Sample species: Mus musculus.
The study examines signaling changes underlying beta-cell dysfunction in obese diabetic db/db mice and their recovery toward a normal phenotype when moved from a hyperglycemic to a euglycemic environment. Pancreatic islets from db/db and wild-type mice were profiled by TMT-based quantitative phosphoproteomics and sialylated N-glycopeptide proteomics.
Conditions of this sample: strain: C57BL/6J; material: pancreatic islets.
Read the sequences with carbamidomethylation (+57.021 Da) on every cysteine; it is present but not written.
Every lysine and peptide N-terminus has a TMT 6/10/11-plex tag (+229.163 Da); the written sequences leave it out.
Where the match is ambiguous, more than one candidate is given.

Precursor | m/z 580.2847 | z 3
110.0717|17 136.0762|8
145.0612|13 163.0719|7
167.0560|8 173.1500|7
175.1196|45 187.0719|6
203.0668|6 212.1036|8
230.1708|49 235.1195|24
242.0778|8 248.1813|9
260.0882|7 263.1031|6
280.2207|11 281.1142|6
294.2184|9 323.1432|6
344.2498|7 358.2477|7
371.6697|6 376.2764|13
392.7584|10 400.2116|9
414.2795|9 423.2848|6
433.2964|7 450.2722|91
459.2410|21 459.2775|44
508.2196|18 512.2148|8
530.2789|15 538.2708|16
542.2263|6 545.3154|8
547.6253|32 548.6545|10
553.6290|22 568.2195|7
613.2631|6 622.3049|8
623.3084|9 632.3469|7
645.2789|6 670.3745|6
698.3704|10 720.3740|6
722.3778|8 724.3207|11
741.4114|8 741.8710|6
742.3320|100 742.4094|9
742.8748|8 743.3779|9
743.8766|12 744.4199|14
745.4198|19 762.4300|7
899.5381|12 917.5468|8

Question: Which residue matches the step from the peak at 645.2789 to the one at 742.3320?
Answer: The interval measures 97.0531 and matches proline (P), residue mass 97.0528.

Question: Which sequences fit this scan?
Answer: KQS(+79.97)DPHSMDR
P(correct): 99%

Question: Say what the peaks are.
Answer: 110.0717 imm(H); 175.1196 y1; 230.1708 intact tag; 235.1195 int(PH); 294.2184 b1(2+); 323.1432 y5(2+); 358.2477 b2(2+); 371.6697 y6(2+); 392.7584 b3-H3PO4(2+); 450.2722 b4-H3PO4(2+); 508.2196 y4; 547.6253 parent-H3PO4(3+); 568.2195 int(PHSMD); 645.2789 y5; 724.3207 y6-H2O; 742.3320 y6; 899.5381 b4-H3PO4

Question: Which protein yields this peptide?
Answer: Electroneutral sodium bicarbonate exchanger 1 (Slc4a8, Q8JZR6), residues 244 to 253.